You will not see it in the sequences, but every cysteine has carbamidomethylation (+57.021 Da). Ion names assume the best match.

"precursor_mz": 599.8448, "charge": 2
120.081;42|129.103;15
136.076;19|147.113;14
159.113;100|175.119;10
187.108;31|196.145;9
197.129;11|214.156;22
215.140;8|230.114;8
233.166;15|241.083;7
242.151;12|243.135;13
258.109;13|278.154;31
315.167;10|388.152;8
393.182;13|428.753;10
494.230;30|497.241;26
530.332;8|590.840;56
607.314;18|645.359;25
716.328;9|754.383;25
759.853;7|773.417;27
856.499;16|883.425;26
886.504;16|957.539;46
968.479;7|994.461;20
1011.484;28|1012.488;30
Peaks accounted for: 175.119 [y1], 214.156 [a2], 242.151 [b2], 530.332 [y4], 590.840 [prec-H2O^2+], 645.359 [y5], 773.417 [y6], 886.504 [y7], 957.539 [y8]
Likeliest peptide: QIALQDELLR
Conf.: 99%
Mods: none
Explained intensity: 26%
Backbone bonds with an ion: 6 of 9
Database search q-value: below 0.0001
Precursor neutral mass: 1197.675 Da
Likely interfering peptide: SVQEFLTDMK (2+, m/z 599.30): 147.113 [y1], 187.108 [b2], 278.154 [y2], 315.167 [b3], 393.182 [y3], 494.230 [y4], 607.314 [y5], 754.383 [y6], 883.425 [y7], 1011.484 [y8]

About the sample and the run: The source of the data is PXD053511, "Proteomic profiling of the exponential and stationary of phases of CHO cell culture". Organism: Cricetulus griseus. Sample conditions: strain: CHO-K1GS (non-antibody producing); material: cell pellet; medium: CD FortiCHO with 4 mM L-glutamine; treatment: cycloheximide before harvest; dose: 100 µg/ml for 5 min; time: 96 h (exponential phase). Proteins were digested with trypsin. Acquisition details: instrument Orbitrap Eclipse, fragmentation HCD.